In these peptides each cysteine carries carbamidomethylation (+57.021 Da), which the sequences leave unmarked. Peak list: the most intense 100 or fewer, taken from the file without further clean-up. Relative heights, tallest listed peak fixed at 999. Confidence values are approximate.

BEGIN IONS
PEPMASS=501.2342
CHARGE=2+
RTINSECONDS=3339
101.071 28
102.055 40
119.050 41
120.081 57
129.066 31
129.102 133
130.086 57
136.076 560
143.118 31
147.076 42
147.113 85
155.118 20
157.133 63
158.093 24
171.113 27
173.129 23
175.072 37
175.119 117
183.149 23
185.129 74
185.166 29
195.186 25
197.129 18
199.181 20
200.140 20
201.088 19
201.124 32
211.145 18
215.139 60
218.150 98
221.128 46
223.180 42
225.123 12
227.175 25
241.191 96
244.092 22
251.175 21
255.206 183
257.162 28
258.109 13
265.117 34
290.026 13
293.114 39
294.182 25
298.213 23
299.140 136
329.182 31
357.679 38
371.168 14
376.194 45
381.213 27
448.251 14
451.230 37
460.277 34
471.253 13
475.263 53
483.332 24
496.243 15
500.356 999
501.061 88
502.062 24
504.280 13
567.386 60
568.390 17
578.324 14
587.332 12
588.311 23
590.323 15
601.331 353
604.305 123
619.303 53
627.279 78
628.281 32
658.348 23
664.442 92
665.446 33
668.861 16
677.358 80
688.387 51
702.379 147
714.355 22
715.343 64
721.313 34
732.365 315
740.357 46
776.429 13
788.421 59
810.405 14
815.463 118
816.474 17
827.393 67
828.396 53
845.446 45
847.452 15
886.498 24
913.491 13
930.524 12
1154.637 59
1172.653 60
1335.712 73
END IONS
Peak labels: 120.081 imm F, 129.102 y1-H2O, 130.086 y1-NH3, 147.076 a2, 147.113 y1, 175.072 b2, 244.092 b3-H2O, 294.182 y2, 381.213 y3, 496.243 y4, 627.279 y5, 628.281 y5 iso1, 740.357 y6, 827.393 y7, 828.396 y7 iso1
What it could be:
* SSSIMDSFK (high)
Mods: none
Intensity explained: 12%
Bonds covered: 7 of 8
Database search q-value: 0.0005
Organism: Drosophila melanogaster
Measured neutral mass: 1000.454 Da
Probably co-isolated: LAITPLTDR (2+, m/z 500.30): 175.119 y1, 185.129 b2, 298.213 b3, 504.280 y4, 601.331 y5, 702.379 y6, 815.463 y7, 886.498 y8

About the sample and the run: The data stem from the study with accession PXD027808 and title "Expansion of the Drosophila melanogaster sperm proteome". The sample was sourced from Drosophila melanogaster. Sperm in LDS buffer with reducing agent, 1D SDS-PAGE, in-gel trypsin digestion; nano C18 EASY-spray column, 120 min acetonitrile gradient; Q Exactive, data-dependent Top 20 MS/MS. Sample details: strain: w1118; material: sperm from seminal vesicles; time: 7 days old; medium: cornmeal medium. Protease: trypsin. Instrument = Q Exactive.